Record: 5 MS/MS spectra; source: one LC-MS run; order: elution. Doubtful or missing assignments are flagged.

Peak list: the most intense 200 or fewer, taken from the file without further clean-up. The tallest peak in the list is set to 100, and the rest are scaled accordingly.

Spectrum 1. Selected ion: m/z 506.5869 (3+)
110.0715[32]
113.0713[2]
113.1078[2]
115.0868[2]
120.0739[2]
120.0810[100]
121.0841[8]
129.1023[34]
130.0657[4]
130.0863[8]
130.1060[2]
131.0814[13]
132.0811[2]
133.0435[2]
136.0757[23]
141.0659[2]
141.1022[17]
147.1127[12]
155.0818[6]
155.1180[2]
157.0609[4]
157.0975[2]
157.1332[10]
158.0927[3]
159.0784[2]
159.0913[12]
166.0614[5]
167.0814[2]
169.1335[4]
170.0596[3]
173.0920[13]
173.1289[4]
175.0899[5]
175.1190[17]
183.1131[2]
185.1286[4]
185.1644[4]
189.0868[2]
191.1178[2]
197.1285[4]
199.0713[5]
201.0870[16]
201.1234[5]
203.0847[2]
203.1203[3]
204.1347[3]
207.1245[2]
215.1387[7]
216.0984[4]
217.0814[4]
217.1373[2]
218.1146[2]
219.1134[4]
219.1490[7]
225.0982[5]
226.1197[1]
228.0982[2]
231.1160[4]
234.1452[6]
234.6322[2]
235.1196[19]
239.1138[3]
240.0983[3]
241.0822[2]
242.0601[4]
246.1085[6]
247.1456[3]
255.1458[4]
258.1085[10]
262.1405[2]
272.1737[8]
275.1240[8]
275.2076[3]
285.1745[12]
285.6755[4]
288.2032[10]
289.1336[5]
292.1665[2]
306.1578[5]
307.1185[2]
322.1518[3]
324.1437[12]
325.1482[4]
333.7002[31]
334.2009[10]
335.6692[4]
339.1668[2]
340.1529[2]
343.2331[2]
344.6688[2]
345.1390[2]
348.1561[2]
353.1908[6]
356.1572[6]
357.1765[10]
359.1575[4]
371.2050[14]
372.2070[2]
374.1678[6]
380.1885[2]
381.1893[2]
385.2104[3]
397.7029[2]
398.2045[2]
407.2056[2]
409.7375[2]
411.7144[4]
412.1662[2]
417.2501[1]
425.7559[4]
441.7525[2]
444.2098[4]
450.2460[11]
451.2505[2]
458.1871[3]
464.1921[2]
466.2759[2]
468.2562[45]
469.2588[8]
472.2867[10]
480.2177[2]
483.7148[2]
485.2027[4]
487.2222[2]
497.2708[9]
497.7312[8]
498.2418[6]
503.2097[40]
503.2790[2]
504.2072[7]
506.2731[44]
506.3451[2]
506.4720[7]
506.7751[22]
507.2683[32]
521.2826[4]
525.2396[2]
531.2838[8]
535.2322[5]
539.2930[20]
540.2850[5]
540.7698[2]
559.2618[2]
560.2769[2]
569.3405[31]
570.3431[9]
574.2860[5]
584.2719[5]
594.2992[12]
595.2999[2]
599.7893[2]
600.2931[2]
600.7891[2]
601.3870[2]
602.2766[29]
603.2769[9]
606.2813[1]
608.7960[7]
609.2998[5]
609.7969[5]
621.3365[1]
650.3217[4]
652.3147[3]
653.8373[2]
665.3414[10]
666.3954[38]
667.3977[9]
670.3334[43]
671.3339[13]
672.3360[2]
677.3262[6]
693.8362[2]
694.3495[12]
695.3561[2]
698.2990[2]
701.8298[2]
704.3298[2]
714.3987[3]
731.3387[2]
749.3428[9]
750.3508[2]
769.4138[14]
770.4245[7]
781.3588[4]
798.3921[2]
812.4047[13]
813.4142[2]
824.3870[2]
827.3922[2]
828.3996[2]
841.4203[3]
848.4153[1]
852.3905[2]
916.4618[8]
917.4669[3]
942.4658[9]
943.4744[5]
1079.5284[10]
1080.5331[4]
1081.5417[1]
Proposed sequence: [+57.0215]-TSQEVFVMAPHSK 0.75
Annotated peaks:
ion	m/z
y1	147.1127
y2	234.1452
y3	371.2050
y4	468.2562
y4^2	234.6322
y5	539.2930
y6	670.3334
y6^2	335.6692
y7	769.4138
y7^2	385.2104
y8	916.4618
b1	159.0784
b2	246.1085
b3	374.1678
b4	503.2097
b5	602.2766
b6	749.3428
b7	848.4153
y1-H2O	129.1023
y1-NH3	130.0863
y3-H2O	353.1908
y4-H2O	450.2460
y4-NH3^2	226.1197
y5-H2O	521.2826
y6-H2O	652.3147
b2-H2O	228.0982
b3-H2O	356.1572
b4-H2O	485.2027
b5-H2O	584.2719
b6-H2O	731.3387
b12-H2O^2	677.3262
a1	131.0814
a2	218.1146
a5	574.2860
internal-MA-CO	175.0899
internal-MA	203.0847
internal-VM-CO	203.1203
internal-PH-CO	207.1245
internal-SQ	216.0984
internal-VF-CO	219.1490
internal-HS	225.0982
internal-VM	231.1160
internal-PH	235.1196
internal-QE-H2O	240.0983
internal-VF	247.1456
internal-QE	258.1085
internal-APH	306.1578
internal-PHS	322.1518
internal-QEV-H2O	339.1668
internal-SQE	345.1390
internal-QEV	357.1765
internal-SQEV	444.2098
H immonium	110.0715
F immonium	120.0810
F immonium M+1	121.0841
y1-H2O M+1	130.1060
y3 M+1	372.2070
y4-H2O M+1	451.2505
y4 M+1	469.2588
b5 M+1	603.2769
y6 M+1	671.3339
y6 M+2	672.3360
b6 M+1	750.3508
y8 M+1	917.4669

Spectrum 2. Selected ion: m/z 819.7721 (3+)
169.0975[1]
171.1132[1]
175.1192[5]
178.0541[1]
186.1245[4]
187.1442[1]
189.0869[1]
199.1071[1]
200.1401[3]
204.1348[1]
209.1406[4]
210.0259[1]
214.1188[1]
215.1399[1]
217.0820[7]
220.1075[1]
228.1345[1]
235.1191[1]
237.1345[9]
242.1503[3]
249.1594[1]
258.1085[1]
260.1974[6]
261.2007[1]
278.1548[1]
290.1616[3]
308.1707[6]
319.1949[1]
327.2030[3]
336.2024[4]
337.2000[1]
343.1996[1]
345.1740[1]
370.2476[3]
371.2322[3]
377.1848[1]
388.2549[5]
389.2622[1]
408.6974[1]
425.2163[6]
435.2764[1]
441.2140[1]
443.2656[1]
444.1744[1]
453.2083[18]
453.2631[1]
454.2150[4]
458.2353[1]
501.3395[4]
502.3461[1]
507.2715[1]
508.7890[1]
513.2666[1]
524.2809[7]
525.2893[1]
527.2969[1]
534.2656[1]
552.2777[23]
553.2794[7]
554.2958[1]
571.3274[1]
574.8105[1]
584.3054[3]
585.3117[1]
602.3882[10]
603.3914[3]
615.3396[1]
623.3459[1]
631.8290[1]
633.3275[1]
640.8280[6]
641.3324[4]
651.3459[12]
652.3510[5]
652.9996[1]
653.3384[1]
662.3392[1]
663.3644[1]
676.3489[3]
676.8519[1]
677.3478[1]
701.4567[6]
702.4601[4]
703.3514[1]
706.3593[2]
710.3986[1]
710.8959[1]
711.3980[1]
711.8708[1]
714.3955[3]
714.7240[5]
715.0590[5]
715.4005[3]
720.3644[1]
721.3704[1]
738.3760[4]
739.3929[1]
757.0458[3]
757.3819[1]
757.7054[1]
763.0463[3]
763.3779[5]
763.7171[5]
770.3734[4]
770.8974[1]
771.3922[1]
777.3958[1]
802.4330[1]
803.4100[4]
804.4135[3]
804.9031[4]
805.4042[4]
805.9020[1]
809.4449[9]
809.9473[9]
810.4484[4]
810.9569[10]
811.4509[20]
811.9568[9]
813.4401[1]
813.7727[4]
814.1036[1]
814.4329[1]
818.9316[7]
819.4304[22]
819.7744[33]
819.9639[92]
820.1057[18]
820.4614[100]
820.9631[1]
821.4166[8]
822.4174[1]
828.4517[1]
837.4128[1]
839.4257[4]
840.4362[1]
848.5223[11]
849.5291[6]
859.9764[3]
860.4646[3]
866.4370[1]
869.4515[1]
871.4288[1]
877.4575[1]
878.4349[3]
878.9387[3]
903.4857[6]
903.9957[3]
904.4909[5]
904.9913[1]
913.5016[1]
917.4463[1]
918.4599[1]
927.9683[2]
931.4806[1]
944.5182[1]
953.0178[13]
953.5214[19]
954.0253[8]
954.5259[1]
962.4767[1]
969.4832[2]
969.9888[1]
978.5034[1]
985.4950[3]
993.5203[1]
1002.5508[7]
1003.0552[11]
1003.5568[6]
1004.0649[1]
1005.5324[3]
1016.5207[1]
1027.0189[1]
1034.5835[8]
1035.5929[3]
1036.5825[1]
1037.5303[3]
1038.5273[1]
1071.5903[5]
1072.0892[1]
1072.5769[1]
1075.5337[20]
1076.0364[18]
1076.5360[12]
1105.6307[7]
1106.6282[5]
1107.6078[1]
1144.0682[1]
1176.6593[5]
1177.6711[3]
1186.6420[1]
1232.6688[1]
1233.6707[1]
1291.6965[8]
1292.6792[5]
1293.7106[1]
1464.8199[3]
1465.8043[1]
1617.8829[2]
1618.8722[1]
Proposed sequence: unidentified

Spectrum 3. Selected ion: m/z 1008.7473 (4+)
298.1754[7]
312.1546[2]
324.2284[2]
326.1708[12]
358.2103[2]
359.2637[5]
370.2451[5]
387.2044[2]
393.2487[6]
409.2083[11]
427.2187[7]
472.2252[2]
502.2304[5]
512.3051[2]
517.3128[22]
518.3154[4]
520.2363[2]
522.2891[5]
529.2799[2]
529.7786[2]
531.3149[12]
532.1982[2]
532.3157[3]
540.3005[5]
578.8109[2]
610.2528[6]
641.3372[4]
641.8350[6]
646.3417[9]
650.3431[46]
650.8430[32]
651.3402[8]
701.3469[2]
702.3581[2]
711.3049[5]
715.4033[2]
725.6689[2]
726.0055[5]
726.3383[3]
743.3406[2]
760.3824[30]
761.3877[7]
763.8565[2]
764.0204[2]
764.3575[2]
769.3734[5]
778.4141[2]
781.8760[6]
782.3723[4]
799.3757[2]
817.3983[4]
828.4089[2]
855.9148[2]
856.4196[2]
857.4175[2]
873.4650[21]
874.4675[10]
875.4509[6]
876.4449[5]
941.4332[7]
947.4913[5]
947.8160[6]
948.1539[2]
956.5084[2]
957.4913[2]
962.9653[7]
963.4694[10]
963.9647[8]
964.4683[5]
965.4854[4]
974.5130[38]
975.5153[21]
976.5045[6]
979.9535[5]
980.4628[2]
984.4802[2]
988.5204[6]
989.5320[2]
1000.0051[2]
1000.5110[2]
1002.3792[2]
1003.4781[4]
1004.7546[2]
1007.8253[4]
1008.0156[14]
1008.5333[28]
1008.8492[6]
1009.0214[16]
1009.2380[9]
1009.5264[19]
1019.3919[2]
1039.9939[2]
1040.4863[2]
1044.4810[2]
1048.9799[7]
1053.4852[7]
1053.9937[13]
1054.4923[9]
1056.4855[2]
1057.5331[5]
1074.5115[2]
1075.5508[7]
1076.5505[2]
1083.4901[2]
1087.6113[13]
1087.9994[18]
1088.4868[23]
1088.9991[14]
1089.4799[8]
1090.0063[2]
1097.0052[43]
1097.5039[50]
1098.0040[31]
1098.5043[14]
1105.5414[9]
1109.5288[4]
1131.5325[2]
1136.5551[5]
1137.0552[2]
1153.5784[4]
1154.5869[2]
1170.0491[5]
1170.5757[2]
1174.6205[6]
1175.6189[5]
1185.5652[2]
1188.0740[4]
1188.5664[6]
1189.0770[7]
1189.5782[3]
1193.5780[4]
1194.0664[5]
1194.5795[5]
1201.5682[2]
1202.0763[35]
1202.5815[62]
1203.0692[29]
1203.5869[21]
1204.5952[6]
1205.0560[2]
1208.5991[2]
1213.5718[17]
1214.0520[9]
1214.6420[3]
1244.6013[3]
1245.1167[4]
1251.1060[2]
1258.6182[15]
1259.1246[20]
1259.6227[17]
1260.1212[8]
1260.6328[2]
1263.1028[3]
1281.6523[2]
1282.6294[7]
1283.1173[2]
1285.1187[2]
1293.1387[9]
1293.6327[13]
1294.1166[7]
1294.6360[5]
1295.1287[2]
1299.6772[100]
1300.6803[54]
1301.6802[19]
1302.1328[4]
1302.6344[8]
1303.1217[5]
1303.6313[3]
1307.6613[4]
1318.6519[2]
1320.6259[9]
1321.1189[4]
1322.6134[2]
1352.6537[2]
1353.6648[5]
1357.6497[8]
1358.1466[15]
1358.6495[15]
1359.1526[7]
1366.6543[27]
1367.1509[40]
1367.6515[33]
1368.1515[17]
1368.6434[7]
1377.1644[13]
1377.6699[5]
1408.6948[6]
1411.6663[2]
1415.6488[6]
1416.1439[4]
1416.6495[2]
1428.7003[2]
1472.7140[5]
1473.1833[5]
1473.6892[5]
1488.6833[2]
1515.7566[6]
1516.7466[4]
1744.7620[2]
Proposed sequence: KGIAFPTC[+57.0215]ISVNNC[+57.0215]VC[+57.0215]HFSPLLSEPDITLNDGDLVK as its M+1 isotope 0.99
Annotated peaks:
ion	m/z
y3	359.2637
y5	531.3149
y6	646.3417
y7	760.3824
y8	873.4650
y9	974.5130
y10	1087.6113
y12	1299.6772
y12^2	650.3431
y13	1428.7003
y14	1515.7566
y34^3	1282.6294
b4	370.2451
b5	517.3128
b7	715.4033
b7^2	358.2103
b8	875.4509
b9	988.5204
b10	1075.5508
b11	1174.6205
b14^2	781.8760
b17^2	979.9535
b18^2	1053.4852
b19^2	1097.0052
b20^3	764.0204
b21^2	1202.0763
b22^2	1258.6182
b23^2	1302.1328
b24^2	1366.6543
b26^2	1472.7140
y9-H2O	956.5084
y9-NH3	957.4913
y12-H2O	1281.6523
y12-H2O^2	641.3372
y12-NH3^2	641.8350
b10-H2O	1057.5331
b10-H2O^2	529.2799
b10-NH3^2	529.7786
b11-H2O^2	578.8109
b18-H2O^2	1044.4810
b19-H2O^2	1087.9994
b19-NH3^2	1088.4868
b21-NH3^2	1193.5780
b23-H2O^2	1293.1387
b24-H2O^2	1357.6497
internal-SPL	298.1754
internal-PLL	324.2284
internal-PDI	326.1708
internal-LSEP	427.2187
internal-PTC[+57.0215]I	472.2252
internal-C[+57.0215]HFS	532.1982
internal-PLLSE	540.3005
b5 M+1	518.3154
y5 M+1	532.3157
y12^2 M+1	650.8430
y12^2 M+2	651.3402
y7 M+1	761.3877
b20^3 M+1	764.3575
b14^2 M+1	782.3723
y8 M+1	874.4675
y9 M+1	975.5153
b17^2 M+1	980.4628
b9 M+1	989.5320
b18^2 M+1	1053.9937
b18^2 M+2	1054.4923
b10 M+1	1076.5505
b19^2 M+1	1097.5039
b19^2 M+2	1098.0040
b19^2 M+3	1098.5043
b11 M+1	1175.6189
b21^2 M+1	1202.5815
b22^2 M+1	1259.1246
b22^2 M+2	1259.6227
b22^2 M+3	1260.1212
b23-H2O^2 M+1	1293.6327
y12 M+1	1300.6803
y12 M+2	1301.6802
b23^2 M+1	1302.6344
b24-H2O^2 M+1	1358.1466
b24-H2O^2 M+2	1358.6495
b24-H2O^2 M+3	1359.1526
b24^2 M+1	1367.1509
b24^2 M+2	1367.6515
b24^2 M+3	1368.1515

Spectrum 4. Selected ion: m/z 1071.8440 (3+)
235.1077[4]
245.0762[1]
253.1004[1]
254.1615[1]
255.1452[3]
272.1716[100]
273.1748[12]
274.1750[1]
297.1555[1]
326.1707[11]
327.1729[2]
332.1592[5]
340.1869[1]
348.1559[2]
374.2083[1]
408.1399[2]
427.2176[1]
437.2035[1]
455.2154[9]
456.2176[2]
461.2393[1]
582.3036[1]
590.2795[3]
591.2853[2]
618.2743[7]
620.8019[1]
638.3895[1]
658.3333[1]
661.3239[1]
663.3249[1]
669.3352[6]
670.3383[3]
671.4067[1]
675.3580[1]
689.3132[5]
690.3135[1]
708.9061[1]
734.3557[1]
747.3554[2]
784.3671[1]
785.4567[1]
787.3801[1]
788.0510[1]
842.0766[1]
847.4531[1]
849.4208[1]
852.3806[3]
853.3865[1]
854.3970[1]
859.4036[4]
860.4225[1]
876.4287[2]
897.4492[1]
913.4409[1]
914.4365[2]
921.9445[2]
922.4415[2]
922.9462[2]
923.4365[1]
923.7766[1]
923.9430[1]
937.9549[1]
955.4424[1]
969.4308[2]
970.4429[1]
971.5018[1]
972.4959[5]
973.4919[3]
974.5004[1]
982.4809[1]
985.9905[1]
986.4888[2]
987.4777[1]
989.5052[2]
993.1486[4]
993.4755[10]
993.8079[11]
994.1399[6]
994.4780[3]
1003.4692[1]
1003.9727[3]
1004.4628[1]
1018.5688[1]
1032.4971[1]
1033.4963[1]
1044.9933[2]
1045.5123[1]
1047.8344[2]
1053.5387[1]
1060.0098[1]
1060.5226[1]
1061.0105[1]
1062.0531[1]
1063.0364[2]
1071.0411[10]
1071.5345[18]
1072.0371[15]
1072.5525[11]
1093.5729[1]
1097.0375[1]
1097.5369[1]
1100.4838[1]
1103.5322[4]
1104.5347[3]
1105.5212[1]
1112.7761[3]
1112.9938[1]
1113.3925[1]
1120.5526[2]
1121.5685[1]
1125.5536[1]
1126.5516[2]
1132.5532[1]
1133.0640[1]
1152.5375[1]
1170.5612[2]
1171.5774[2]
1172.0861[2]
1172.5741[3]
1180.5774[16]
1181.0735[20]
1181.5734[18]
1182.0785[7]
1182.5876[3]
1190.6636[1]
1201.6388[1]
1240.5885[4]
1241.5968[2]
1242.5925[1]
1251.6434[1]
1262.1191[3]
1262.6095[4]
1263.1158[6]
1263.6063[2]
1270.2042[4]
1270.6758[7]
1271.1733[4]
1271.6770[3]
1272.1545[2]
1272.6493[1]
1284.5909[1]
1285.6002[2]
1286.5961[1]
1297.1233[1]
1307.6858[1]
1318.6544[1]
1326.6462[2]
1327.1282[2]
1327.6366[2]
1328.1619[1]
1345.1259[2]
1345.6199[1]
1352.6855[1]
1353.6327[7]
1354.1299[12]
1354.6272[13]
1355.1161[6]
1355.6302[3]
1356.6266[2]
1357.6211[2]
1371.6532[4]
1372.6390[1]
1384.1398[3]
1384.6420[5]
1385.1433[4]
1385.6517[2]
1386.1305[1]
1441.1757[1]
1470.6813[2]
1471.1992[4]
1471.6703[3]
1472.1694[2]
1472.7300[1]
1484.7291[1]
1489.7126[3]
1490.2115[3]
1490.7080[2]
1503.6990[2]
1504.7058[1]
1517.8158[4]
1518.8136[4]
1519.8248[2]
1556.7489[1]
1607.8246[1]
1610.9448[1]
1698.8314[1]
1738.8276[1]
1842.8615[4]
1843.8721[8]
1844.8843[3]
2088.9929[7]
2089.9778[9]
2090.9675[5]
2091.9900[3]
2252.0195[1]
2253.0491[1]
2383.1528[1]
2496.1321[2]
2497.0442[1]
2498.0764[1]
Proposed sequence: AYPIDEYPAQTHQAAAIMHMIMNNLDPR as its M+2 isotope 0.90
Annotated peaks:
ion	m/z
y2	272.1716
y7	859.4036
y8	972.4959
y9	1103.5322
y10	1240.5885
y10^2	620.8019
y11	1371.6532
y12	1484.7291
y15^2	849.4208
y16^2	913.4409
y18^2	1032.4971
y21^2	1180.5774
y22^2	1262.1191
y23^2	1326.6462
y24^2	1384.1398
y26^3	993.1486
b2	235.1077
b3	332.1592
b6	689.3132
b7	852.3806
b26^2	1470.6813
y2-H2O	254.1615
y2-NH3	255.1452
y11-H2O	1353.6327
y12-NH3^2	734.3557
b14-H2O^2	784.3671
a6	661.3239
internal-DE	245.0762
internal-PAQ	297.1555
internal-PID	326.1707
internal-YPI	374.2083
internal-DEY	408.1399
internal-PIDE	455.2154
internal-PIDEY	618.2743
internal-PAQTHQ	663.3249
y2 M+1	273.1748
internal-PID M+1	327.1729
internal-PIDE M+1	456.2176
b6 M+1	690.3135
b7 M+1	853.3865
b7 M+2	854.3970
y8 M+1	973.4919
y8 M+2	974.5004
y26^3 M+1	993.4755
y26^3 M+2	993.8079
y26^3 M+3	994.1399
y9 M+1	1104.5347
y21^2 M+1	1181.0735
y21^2 M+2	1181.5734
y21^2 M+3	1182.0785
y10 M+1	1241.5968
y10 M+2	1242.5925
y11-H2O M+1	1354.6272
y11-H2O M+2	1355.6302
y11-H2O M+3	1356.6266
y24^2 M+1	1384.6420
y24^2 M+2	1385.1433
y24^2 M+3	1385.6517

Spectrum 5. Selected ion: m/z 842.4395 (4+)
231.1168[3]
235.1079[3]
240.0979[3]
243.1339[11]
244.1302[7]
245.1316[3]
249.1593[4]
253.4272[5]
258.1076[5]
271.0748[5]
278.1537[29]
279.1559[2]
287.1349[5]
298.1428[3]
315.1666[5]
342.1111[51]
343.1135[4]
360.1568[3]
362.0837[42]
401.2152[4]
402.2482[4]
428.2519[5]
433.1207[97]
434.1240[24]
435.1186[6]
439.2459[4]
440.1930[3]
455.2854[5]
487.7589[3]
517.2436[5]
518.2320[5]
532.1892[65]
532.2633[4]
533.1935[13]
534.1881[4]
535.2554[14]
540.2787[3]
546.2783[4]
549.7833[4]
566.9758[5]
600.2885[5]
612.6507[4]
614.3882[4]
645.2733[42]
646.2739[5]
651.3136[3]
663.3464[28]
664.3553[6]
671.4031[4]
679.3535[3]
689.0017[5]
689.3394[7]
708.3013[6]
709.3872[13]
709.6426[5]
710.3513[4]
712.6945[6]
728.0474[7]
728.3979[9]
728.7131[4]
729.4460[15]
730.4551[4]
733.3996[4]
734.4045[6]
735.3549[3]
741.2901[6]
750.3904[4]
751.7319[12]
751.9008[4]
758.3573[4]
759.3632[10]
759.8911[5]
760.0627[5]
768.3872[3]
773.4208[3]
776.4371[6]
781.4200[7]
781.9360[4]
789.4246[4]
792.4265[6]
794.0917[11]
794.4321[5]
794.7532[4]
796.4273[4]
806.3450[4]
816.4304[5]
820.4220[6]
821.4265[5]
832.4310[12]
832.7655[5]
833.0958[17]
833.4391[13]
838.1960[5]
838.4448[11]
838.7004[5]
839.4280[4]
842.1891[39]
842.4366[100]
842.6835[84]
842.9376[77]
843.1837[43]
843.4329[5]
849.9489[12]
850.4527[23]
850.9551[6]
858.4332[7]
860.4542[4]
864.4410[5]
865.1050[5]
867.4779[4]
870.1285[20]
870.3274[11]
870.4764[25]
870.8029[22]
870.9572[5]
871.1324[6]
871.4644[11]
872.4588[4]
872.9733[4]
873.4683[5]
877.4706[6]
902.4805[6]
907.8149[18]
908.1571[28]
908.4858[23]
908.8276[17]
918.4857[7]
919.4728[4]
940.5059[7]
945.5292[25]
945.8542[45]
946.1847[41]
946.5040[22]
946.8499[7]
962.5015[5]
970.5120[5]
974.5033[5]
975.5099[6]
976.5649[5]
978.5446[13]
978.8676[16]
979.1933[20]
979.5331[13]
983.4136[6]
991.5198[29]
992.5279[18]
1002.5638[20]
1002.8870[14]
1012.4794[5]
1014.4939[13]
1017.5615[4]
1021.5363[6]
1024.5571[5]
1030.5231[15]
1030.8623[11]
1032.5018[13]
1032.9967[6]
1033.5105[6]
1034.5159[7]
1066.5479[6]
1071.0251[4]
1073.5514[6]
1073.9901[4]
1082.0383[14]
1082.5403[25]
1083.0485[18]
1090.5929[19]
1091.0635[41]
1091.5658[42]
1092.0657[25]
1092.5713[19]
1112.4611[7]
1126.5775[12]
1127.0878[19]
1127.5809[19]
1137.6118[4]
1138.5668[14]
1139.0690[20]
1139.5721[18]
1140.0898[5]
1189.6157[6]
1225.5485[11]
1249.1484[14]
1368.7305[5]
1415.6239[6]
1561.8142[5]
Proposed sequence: MAC[+57.0215]AVLLLDKAPTFHHMQVLVNTVK[+14.0157]QEMK 0.50
Annotated peaks:
ion	m/z
y2	278.1537
y4	535.2554
y6	776.4371
y7	877.4706
y7^2	439.2459
y8	991.5198
y9	1090.5929
y13	1561.8142
y13^2	781.4200
y14^2	849.9489
y14^3	566.9758
y15^2	918.4857
y15^3	612.6507
y18^2	1091.0635
y19^2	1126.5775
y20^3	794.0917
y21^3	832.4310
y22^3	870.1285
y23^3	907.8149
y24^3	945.5292
y25^3	978.5446
b18^3	689.0017
b19^2	1082.5403
b23^3	864.4410
b27^3	1030.5231
y4-H2O	517.2436
y4-NH3	518.2320
y7-NH3	860.4542
y8-NH3	974.5033
y8-NH3^2	487.7589
y9-NH3	1073.5514
y18-H2O^2	1082.0383
b10-NH3^2	549.7833
parent-NH3^4	838.1960
parent^4	842.4366
internal-DKA	315.1666
internal-LDKA	428.2519
internal-LLLD	455.2854
y2 M+1	279.1559
b18^3 M+1	689.3394
y20^3 M+1	794.4321
y21^3 M+1	832.7655
parent-NH3^4 M+1	838.4448
parent-NH3^4 M+2	838.7004
parent^4 M+1	842.6835
parent^4 M+2	842.9376
parent^4 M+3	843.1837
y14^2 M+1	850.4527
y14^2 M+2	850.9551
y23^3 M+1	908.1571
y23^3 M+2	908.4858
y23^3 M+3	908.8276
y8 M+1	992.5279
b27^3 M+1	1030.8623
b19^2 M+1	1083.0485
y18^2 M+1	1091.5658
y18^2 M+2	1092.0657
y18^2 M+3	1092.5713
y19^2 M+1	1127.0878
y19^2 M+2	1127.5809

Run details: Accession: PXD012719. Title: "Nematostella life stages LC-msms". Sample: Nematostella vectensis. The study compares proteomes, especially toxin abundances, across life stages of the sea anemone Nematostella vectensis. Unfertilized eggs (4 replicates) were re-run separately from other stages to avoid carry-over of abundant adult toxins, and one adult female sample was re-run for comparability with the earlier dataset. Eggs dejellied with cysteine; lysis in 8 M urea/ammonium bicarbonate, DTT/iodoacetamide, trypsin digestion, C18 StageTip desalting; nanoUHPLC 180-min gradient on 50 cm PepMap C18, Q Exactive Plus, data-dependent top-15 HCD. The protease used was trypsin. The peptide ions were fragmented by HCD.